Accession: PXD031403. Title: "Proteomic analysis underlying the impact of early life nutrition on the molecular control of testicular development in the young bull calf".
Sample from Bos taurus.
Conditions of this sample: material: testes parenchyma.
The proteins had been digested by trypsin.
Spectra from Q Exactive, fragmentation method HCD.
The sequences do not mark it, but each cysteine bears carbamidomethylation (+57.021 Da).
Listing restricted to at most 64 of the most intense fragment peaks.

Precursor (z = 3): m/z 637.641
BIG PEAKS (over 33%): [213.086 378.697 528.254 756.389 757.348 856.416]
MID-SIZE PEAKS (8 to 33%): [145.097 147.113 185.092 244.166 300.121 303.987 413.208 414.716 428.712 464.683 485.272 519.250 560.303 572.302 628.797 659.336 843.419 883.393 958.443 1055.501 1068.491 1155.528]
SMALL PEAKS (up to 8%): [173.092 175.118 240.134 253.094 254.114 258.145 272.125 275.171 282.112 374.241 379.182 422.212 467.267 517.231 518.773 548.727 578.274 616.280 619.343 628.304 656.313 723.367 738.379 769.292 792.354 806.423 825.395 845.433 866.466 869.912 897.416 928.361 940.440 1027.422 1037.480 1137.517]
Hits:
1. TASRPEDVPDSPSSPGSPK	99%
Chemical formula: C79H127N23O32
Calculated monoisotopic mass: 1909.9017 Da
Bond coverage: 11 of 18
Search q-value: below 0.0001
Taxon: Bos taurus
Precursor neutral mass: 1909.901 Da
Order not fixed by the main ion series: T1-A2, S3-D7, P15-S17
Identified fragments: 145.097: a2; 147.113: y1; 173.092: b2; 185.092: internal SP; 213.086: internal PD; 244.166: y2; 254.114: internal SPS-H2O; 272.125: internal SPS; 300.121: internal PDS; 378.697: y8 2+; 379.182: b7 2+; 413.208: y9-H2O 2+; 422.212: y9 2+; 428.712: b8 2+; 485.272: y5; 519.250: y11-H2O 2+; 528.254: y11 2+; 572.302: y6; 659.336: y7; 738.379: y8-H2O; 756.389: y8; 757.348: b7; 843.419: y9; 856.416: b8; 869.912: y17 2+; 940.440: y10-H2O; 958.443: y10; 1055.501: y11; 1068.491: b10; 1137.517: b11-H2O; 1155.528: b11